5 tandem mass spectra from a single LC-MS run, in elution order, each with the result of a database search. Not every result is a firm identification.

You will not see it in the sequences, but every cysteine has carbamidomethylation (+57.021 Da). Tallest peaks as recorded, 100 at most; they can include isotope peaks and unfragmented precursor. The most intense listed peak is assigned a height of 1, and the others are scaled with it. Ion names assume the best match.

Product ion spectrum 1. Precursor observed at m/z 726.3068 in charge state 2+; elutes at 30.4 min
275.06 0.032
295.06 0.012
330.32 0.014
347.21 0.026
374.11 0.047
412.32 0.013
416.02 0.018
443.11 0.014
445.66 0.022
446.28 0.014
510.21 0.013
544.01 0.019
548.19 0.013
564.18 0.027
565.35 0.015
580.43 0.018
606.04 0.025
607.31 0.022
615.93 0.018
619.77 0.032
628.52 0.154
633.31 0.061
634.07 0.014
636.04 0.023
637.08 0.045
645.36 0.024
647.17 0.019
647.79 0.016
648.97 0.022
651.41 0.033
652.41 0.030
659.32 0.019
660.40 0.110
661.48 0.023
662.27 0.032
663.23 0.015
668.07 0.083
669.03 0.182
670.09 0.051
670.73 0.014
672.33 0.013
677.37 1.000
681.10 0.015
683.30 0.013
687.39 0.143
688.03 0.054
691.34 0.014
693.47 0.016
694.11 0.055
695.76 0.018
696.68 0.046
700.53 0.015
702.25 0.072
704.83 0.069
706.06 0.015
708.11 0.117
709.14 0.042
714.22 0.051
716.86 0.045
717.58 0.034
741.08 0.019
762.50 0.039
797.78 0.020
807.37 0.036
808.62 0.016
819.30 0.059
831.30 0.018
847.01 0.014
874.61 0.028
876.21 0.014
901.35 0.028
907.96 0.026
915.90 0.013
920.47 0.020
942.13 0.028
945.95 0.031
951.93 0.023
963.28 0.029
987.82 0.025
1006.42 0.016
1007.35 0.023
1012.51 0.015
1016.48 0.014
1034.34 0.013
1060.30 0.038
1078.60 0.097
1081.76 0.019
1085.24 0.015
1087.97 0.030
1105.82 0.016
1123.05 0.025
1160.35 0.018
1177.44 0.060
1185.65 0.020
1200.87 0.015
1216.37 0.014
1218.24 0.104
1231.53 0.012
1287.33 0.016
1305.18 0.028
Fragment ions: 347.21 y3 +LSK, 633.31 y6 +NGD, 762.50 y7 +E, 963.28 y9 +SN, 1078.60 y10 +D, 1177.44 y11 +V, 669.03 y12²⁺ +C, 275.06 b2 +[+43.0058]-AC, 374.11 b3 +V, 819.30 b7, 1218.24 b11, 660.40 y12-H2O²⁺, 662.27 a6
Likeliest peptide: [+43.0058]-ACVDSNENGDLSK
Certainty: highly likely
Lower-ranked matches: nothing close
Monoisotopic mass: 1450.5994 Da
Precursor neutral mass: 1450.599 Da

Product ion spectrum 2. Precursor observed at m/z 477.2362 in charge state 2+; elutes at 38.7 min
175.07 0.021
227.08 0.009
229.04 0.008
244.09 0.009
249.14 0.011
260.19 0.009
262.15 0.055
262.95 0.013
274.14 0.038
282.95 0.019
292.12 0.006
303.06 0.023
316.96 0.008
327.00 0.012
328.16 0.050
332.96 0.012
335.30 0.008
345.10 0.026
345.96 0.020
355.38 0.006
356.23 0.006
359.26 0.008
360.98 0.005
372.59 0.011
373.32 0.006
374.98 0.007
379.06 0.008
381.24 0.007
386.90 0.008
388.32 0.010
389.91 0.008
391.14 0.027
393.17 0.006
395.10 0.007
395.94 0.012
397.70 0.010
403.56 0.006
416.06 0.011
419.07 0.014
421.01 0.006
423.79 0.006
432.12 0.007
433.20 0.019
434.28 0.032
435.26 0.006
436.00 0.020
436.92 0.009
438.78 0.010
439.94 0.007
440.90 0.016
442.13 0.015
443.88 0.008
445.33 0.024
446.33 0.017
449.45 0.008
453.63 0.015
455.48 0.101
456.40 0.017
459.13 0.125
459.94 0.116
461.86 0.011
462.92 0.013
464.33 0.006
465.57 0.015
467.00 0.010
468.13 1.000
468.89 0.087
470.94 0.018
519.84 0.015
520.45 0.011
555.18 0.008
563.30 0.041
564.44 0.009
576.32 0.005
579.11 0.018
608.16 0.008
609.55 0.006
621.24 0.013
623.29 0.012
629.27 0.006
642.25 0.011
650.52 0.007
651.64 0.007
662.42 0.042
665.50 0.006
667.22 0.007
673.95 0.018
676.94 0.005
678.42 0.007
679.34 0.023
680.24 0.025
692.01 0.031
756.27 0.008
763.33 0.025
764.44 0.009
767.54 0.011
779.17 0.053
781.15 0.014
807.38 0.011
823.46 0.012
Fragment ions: 175.07 y1 +R, 262.15 y2 +S, 434.28 y4 +TA, 563.30 y5 +E, 662.42 y6 +V, 763.33 y7 +T, 391.14 b3 +[+43.0058]-FTV, 779.17 b7, 274.14 b2-H2O, 468.13 prec-H2O²⁺, 435.26 y4 13C, 564.44 y5 13C, 764.44 y7 13C
Likeliest peptide: [+43.0058]-FTVETASR
Certainty: highly likely
Lower-ranked matches: nothing close
Monoisotopic mass: 952.4614 Da
Precursor neutral mass: 952.458 Da

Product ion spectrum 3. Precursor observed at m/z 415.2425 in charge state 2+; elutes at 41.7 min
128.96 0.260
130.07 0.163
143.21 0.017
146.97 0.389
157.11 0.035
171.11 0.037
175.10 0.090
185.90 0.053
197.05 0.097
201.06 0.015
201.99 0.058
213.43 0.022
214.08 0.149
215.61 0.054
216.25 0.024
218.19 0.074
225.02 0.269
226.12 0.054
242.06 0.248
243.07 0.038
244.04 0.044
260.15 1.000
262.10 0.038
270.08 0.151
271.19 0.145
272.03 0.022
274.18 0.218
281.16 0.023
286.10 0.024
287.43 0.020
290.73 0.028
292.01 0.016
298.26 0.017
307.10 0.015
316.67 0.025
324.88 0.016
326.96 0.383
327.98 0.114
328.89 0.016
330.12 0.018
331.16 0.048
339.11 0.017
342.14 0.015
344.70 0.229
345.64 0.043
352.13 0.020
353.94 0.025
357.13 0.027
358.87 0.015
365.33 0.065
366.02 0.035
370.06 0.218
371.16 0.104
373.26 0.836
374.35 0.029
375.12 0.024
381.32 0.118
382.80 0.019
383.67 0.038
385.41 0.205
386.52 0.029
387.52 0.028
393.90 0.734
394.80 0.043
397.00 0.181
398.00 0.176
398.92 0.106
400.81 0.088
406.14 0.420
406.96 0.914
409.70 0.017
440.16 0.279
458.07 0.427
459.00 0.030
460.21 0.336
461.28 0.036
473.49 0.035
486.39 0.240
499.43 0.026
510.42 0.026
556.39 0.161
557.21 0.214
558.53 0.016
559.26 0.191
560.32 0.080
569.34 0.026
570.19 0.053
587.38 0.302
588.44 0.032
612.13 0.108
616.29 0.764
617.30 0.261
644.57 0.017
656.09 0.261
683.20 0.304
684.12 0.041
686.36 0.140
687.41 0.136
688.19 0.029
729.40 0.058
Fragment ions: 146.97 y1 +K, 218.19 y2 +A, 331.16 y3 +I, 460.21 y4 +E, 559.26 y5 +V, 616.29 y6 +G, 729.40 y7 +L, 214.08 b2 +[+43.0058]-GL, 370.06 b4 +GV, 612.13 b6 +EI, 683.20 b7 +A, 128.96 y1-H2O, 406.14 prec-H2O²⁺, 406.96 prec-NH3²⁺, 461.28 y4 13C, 560.32 y5 13C, 617.30 y6 13C, 684.12 b7 13C
Likeliest peptide: [+43.0058]-GLGVEIAK
Certainty: more likely than not
Lower-ranked matches: nothing close
Precursor neutral mass: 828.470 Da

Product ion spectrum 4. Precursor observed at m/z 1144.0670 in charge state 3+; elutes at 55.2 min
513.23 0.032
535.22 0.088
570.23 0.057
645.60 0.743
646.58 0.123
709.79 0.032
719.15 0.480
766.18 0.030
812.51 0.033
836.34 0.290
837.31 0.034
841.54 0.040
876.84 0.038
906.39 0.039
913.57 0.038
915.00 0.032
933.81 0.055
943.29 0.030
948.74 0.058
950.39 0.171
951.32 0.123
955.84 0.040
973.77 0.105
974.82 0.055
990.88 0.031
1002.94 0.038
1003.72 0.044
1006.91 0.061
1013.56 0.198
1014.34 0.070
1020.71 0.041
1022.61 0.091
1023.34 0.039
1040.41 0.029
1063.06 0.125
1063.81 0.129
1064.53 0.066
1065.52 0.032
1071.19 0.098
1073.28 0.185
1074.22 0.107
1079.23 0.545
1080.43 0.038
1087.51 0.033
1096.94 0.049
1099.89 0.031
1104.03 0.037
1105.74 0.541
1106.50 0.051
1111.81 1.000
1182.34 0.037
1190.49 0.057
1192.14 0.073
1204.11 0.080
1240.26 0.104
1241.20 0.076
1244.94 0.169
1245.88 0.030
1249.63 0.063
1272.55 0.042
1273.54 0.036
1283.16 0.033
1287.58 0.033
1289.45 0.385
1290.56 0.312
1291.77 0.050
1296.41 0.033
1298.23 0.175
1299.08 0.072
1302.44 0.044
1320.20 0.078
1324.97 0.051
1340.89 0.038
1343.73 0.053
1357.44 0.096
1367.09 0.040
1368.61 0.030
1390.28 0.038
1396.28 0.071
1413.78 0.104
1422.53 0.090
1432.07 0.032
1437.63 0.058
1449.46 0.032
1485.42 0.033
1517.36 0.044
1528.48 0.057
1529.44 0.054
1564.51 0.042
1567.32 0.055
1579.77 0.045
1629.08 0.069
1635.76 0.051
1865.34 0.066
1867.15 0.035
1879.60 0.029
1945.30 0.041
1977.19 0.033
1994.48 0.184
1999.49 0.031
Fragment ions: 535.22 y4, 836.34 y7 +GPF, 950.39 y8 +N, 1289.45 y11 +PEL, 645.60 y11²⁺, 719.15 y12²⁺ +F, 955.84 y16²⁺, 1013.56 y17²⁺ +D, 1096.94 y18²⁺ +S[+79.9663], 1244.94 y20²⁺ +KS[+79.9663], 570.23 b4, 943.29 b7 +EED, 1865.34 b14, 1994.48 b15 +E, 1298.23 b20²⁺, 1528.48 b24²⁺, 1272.55 y11-NH3, 1357.44 y22-H2O²⁺, 948.74 b15-H3PO4²⁺, 1022.61 b16-H3PO4²⁺, 1192.14 b19-H3PO4²⁺, 1579.77 b26-H3PO4²⁺, 1111.81 prec-H3PO4³⁺, 837.31 y7 13C, 951.32 y8 13C, 1273.54 y11-NH3 13C, 1290.56 y11 13C
Likeliest peptide: WTS[+79.9663]DEEDKS[+79.9663]S[+79.9663]DDDDEFPELNGPFCAER
Certainty: less likely
Lower-ranked matches: WT[+79.9663]SDEEDKS[+79.9663]S[+79.9663]DDDDEFPELNGPFCAER - less likely; WT[+79.9663]S[+79.9663]DEEDKSS[+79.9663]DDDDEFPELNGPFCAER - less likely; WT[+79.9663]S[+79.9663]DEEDKS[+79.9663]SDDDDEFPELNGPFCAER - less likely
The site of the modification is ambiguous.
Precursor neutral mass: 3429.179 Da

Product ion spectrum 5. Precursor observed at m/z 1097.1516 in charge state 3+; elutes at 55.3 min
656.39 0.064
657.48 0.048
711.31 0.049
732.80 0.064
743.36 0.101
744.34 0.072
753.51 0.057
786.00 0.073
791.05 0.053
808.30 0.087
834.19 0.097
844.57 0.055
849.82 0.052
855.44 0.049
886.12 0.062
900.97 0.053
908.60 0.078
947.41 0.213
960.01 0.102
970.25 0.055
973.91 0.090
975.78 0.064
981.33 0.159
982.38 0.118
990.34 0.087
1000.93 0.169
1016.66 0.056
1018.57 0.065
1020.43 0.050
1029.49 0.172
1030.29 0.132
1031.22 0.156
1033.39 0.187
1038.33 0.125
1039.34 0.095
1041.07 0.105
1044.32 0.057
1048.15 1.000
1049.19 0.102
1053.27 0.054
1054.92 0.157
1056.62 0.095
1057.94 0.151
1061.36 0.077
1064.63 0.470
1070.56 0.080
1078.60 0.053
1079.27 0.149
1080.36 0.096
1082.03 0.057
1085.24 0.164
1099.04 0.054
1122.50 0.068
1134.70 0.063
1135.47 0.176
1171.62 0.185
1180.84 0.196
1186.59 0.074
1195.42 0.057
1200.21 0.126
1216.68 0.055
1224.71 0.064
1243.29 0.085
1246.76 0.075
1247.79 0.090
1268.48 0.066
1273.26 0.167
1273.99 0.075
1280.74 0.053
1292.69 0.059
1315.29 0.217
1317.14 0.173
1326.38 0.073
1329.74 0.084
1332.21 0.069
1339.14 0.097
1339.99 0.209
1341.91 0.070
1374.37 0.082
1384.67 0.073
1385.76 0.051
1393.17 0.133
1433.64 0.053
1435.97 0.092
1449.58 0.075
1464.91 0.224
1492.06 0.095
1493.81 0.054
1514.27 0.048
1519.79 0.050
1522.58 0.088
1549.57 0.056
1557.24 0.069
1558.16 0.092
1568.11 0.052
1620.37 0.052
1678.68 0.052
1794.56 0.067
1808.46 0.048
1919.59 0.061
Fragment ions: 656.39 y6, 743.36 y7 +S, 947.41 y9 +GF, 1018.57 y10 +A, 1393.17 y26²⁺, 1079.27 b20²⁺, 1171.62 b22²⁺ +LA, 1200.21 b23²⁺ +G, 1317.14 b25²⁺ +FS, 1464.91 b28²⁺ +PVV, 1053.27 y20-H3PO4²⁺, 1070.56 b20-H2O²⁺, 1122.50 b22-H3PO4²⁺, 1224.71 b24-H3PO4²⁺, 1522.58 b30-H3PO4²⁺ or b29²⁺, 1064.63 prec-H3PO4³⁺
Likeliest peptide: S[+79.9663]APPAGDEPLAETES[+79.9663]ESEAELAGFSPVVDVK isolated at M+1
Certainty: less likely
Lower-ranked matches: S[+79.9663]APPAGDEPLAETESES[+79.9663]EAELAGFSPVVDVK isolated at M+1 - less likely; S[+79.9663]APPAGDEPLAET[+79.9663]ESESEAELAGFSPVVDVK isolated at M+1 - less likely
The site of the modification is ambiguous.
Precursor neutral mass: 3288.433 Da (M+1 peak)

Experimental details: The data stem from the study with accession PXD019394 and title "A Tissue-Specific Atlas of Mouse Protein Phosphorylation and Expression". Derived from Mus musculus. Conditions of this sample: run type: fraction series; material: testis; extract: phosphopeptides, SCX-IMAC enrichment; fraction: 3. Proteins were subjected to digestion with trypsin. Instrument: LTQ Orbitrap, CID. Fragment tolerance: 0.5 m/z.